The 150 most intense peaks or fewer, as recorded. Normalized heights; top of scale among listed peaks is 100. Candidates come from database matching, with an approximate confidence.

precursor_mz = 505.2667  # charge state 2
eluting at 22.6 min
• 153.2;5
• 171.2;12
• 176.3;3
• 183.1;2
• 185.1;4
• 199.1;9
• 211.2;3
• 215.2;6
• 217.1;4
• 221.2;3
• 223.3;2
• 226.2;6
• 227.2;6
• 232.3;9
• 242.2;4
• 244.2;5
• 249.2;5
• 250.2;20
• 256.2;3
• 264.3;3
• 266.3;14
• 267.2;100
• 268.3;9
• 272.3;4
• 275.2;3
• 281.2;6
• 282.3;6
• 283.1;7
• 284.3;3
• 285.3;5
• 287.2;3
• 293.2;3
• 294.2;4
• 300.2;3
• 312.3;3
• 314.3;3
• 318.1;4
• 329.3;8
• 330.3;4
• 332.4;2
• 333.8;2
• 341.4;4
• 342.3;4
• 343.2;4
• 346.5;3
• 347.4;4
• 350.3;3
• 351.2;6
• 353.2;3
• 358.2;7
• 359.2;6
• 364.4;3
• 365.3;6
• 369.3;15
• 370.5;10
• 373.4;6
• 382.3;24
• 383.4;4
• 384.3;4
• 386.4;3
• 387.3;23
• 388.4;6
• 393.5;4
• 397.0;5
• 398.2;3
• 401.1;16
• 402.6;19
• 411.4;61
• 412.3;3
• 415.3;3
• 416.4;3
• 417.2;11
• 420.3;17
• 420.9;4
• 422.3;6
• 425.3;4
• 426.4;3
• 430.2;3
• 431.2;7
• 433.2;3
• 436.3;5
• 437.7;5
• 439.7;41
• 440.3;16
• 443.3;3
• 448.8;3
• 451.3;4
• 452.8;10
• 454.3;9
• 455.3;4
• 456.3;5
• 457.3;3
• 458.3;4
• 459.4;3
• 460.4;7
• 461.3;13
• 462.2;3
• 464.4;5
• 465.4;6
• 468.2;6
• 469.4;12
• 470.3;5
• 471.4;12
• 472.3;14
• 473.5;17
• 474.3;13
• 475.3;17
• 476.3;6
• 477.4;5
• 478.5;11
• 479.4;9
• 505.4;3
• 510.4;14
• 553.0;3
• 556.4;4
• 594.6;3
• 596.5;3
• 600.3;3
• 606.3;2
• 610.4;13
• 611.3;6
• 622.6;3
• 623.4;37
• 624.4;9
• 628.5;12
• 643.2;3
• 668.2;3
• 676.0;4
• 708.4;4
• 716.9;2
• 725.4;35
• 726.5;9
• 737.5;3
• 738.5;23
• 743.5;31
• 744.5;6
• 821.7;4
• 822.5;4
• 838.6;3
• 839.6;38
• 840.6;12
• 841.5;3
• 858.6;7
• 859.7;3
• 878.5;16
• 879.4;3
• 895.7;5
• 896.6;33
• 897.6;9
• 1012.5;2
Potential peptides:
1. IGTDIQDNK(+6.02) | 0.99
Modified residues: a heavy SILAC label on K9; Calculated mass: 1008.5183 Da; Error: +0.5 ppm; Backbone bonds with an ion: 7 of 8; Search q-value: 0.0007; Source protein: Farnesyl pyrophosphate synthase (ERG20, P08524); Position in protein: 255-263; Species: Saccharomyces cerevisiae; Precursor neutral mass: 1008.519 Da
Matched peaks: 171.2 b2; 244.2 a3; 267.2 y2; 272.3 b3; 369.3 b4-H2O; 382.3 y3; 383.4 y3 M+1; 387.3 b4; 388.4 b4 M+1; 411.4 y7-H2O++; 420.3 y7++; 472.3 a5; 510.4 y4; 610.4 b6-H2O; 623.4 y5; 624.4 y5 M+1; 628.5 b6; 725.4 b7-H2O; 726.5 b7-H2O M+1; 738.5 y6; 743.5 b7; 744.5 b7 M+1; 822.5 y7-NH3; 839.6 y7; 840.6 y7 M+1; 878.5 y8-H2O; 896.6 y8; 897.6 y8 M+1

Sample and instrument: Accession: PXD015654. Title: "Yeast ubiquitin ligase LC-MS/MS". Material from Saccharomyces cerevisiae was analysed. The sample: material: cells; medium: synthetic complete medium (SILAC light/heavy); time: early logarithmic phase. The protease here was trypsin. Run on LTQ Orbitrap Velos, fragmented with CID. Low-resolution MS/MS; allow 0.5 m/z on fragment masses.